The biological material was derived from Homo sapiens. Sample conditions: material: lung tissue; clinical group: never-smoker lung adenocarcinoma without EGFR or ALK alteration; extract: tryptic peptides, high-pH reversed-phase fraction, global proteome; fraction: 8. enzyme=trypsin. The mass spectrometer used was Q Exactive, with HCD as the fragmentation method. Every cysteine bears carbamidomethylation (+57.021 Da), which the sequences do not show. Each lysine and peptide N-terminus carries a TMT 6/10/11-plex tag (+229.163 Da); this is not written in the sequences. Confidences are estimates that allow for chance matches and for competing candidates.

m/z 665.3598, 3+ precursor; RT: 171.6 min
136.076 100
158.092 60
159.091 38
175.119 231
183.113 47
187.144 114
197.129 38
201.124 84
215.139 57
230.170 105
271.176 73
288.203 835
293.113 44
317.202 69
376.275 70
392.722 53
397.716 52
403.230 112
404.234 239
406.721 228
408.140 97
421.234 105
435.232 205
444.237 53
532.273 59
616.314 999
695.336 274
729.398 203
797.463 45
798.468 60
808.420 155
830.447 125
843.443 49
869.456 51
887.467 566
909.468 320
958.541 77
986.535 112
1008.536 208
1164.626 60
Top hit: SSPDLTGVVTIYEDLR
Confidence: 99%
Competing matches: none close
Modifications: only the fixed ones; Elemental formula: C85[13C]4H145N20[15N]O30; Bonds covered: 14 of 15; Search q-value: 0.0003; Organism: Homo sapiens; Observed mass: 1993.058 Da; Stretches of unproven order: P3-D4
Fragment annotation: 136.076 = immonium Y, 158.092 = y1-17, 175.119 = y1, 183.113 = int(VT-18), 187.144 = int(LT-28), 197.129 = int(LT-18), 201.124 = int(VT), 215.139 = int(LT), 230.170 = tag ion, 271.176 = y2-17, 288.203 = y2, 293.113 = int(YE), 317.202 = b1, 403.230 = y3, 404.234 = b2, 408.140 = int(YED), 532.273 = y4, 616.314 = b4, 695.336 = y5, 729.398 = b5, 808.420 = y6, 830.447 = b6, 869.456 = b7-18, 887.467 = b7, 909.468 = y7, 958.541 = a8, 986.535 = b8, 1008.536 = y8, 1164.626 = y10